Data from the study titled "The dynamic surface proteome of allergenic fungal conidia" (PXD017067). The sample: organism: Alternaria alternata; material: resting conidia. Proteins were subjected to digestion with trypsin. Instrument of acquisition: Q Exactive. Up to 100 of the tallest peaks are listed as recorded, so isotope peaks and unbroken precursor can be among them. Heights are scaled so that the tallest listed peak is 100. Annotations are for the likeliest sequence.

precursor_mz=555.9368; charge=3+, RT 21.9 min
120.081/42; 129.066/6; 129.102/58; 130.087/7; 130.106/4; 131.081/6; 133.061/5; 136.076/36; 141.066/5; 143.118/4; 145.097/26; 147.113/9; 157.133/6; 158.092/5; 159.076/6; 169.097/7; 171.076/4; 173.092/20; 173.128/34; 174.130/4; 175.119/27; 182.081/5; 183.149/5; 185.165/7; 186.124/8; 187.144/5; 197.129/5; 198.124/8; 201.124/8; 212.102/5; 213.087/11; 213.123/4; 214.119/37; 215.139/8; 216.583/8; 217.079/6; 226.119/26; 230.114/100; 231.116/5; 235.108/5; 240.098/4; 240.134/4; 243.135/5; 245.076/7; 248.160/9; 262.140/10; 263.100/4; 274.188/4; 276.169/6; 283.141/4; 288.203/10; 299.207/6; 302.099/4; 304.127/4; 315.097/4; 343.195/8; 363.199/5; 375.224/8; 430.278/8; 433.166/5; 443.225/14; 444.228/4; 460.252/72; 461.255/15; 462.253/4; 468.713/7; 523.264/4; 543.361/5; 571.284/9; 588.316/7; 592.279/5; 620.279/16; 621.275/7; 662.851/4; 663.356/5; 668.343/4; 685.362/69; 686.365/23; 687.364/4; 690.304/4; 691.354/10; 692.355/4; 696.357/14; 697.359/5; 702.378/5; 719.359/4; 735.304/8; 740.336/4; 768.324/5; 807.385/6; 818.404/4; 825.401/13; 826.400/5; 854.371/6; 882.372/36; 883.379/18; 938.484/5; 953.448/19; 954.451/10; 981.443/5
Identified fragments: 120.081: Imm-F, 136.076: Imm-Y, 158.092: y1-NH3, 175.119: y1, 235.108: a2, 263.100: b2, 276.169: y2, 363.199: y3, 443.225: y4-NH3, 444.228: y4-NH3 isotope, 460.252: y4, 461.255: y4 isotope, 571.284: y5-NH3, 588.316: y5, 668.343: y6-NH3, 685.362: y6, 686.365: y6 isotope, 687.364: y6 2nd isotope, 740.336: a6, 768.324: b6, 882.372: b7, 883.379: b7 isotope, 953.448: a8, 954.451: a8 isotope, 981.443: b8
Ranked matches:
- FDERGYNVPQPSTR (0.99)
Modifications: none; Mass error: -1.3 ppm; Matched intensity: 38%; Precursor neutral mass: 1664.789 Da; Cleavage: one end was not made by the enzyme